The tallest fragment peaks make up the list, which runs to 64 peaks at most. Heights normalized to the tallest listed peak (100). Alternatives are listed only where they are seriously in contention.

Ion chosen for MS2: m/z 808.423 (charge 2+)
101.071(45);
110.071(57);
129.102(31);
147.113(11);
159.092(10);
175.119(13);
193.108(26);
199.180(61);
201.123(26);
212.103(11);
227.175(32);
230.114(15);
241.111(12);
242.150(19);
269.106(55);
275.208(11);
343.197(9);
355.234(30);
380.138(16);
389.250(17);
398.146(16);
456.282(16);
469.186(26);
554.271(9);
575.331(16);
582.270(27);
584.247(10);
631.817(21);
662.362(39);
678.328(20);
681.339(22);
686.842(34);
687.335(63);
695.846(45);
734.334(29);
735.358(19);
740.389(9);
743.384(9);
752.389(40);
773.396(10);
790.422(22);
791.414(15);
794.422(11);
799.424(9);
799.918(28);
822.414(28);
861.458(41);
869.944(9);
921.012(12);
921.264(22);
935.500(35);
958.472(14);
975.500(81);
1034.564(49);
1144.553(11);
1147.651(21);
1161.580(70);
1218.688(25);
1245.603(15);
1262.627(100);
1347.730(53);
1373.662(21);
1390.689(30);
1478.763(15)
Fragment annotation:
ion	m/z
y1+ +R	175.119
y7+	822.414
y8+ +L	935.500
y9+ +V	1034.564
y10+ +I	1147.651
y11+ +A	1218.688
y12+ +E	1347.730
y13+ +M	1478.763
b2+ +HM	269.106
b3+ +E	398.146
b4+ +A	469.186
b5+ +I	582.270
b6+ +V	681.339
b7+ +L	794.422
b3-H2O+	380.138
a2+	241.111
a5+	554.271
Imm-H	110.071
Peptide call: HMEAIVLSMTAKER
Reliability: high, 99%
Chemical formula: C68H118N20O21S2; Cleavages seen: 8 of 13; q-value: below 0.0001; Protein match: Signal recognition particle protein (ffh, B2UPS9); Residues: 373-386; Precursor neutral mass: 1614.831 Da; Order not shown by the fragments: S8-E13

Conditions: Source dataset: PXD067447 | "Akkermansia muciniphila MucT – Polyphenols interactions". Sample origin: Akkermansia muciniphila ATCC BAA-835. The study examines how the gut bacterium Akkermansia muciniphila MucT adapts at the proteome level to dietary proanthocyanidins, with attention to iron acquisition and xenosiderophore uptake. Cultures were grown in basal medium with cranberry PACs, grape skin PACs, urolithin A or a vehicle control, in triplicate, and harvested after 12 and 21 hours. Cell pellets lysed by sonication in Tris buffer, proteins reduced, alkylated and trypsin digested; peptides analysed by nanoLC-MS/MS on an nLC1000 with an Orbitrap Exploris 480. Conditions of this sample: strain: MucT (ATCC BAA-835); material: cells; medium: basal medium; treatment: vehicle control; time: 21 h. Protein cleavage by trypsin. Tandem mass spectra were obtained on Orbitrap Exploris 480 by means of HCD fragmentation.